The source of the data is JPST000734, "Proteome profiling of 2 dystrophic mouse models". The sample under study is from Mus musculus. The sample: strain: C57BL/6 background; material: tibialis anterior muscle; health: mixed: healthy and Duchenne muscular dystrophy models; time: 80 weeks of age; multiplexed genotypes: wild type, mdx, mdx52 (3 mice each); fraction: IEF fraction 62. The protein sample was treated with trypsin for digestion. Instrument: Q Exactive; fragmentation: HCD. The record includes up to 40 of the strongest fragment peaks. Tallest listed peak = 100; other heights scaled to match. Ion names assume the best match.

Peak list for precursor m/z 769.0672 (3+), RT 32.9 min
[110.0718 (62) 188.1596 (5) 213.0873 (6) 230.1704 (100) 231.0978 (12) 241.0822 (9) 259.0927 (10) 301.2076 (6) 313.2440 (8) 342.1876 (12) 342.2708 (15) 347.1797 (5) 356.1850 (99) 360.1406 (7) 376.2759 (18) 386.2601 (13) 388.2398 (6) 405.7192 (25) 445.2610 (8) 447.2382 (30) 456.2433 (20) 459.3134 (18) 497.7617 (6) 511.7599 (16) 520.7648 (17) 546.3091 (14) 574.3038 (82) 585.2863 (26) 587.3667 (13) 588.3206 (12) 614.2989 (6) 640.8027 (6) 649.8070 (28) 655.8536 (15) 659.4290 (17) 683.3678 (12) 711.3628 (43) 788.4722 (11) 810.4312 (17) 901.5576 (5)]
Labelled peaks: no assignments
Best match: not identified